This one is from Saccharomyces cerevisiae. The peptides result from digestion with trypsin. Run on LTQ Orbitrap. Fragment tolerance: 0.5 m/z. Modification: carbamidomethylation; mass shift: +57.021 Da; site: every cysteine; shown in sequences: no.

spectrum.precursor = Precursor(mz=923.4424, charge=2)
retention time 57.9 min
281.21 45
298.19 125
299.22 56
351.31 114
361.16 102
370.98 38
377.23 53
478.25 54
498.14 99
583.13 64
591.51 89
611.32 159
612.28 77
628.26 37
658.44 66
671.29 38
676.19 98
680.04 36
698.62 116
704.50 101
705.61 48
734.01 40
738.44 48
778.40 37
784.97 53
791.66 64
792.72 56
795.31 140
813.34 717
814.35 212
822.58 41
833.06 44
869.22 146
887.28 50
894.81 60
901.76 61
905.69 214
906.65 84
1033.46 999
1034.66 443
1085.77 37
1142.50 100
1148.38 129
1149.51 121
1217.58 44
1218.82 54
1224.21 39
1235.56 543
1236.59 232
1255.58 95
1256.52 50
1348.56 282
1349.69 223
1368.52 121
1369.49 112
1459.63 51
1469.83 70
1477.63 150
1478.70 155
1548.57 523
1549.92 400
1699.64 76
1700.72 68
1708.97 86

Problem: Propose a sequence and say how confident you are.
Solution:
1. HCAEISDPTMLLTTEK, 0.99

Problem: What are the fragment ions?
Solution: {"y3 +TEK": 377.23, "y4 +T": 478.25, "y5 +L": 591.51, "y6 +L": 704.50, "y9 +PTM": 1033.46, "y10 +D": 1148.38, "y11 +S": 1235.56, "y12 +I": 1348.56, "y13 +E": 1477.63, "y14 +A": 1548.57, "y15 +C": 1708.97, "b2 +HC": 298.19, "b4 +AE": 498.14, "b5 +I": 611.32, "b7 +SD": 813.34, "b10 +PTM": 1142.50, "b11 +L": 1255.58, "b11^2": 628.26, "b12 +L": 1368.52, "b13 +T": 1469.83, "b15 +TE": 1699.64, "y11-18": 1217.58, "y13-18": 1459.63, "b6-18": 680.04, "b7-18": 795.31, "a5": 583.13, "b5 isotope": 612.28, "y6 isotope": 705.61, "b7 isotope": 814.35, "y9 isotope": 1034.66, "y11 isotope": 1236.59, "b11 isotope": 1256.52, "y12 isotope": 1349.69, "b12 isotope": 1369.49, "y13 isotope": 1478.70, "b15 isotope": 1700.72}

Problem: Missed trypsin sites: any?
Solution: No missed cleavages.

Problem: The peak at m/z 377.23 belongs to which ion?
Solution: At m/z 377.23: y3, corresponding to the last 3 residues (TEK), charge 1+.

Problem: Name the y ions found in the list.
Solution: y3, y4, y5, y6, y9, y10, y11, y12, y13, y14 and y15.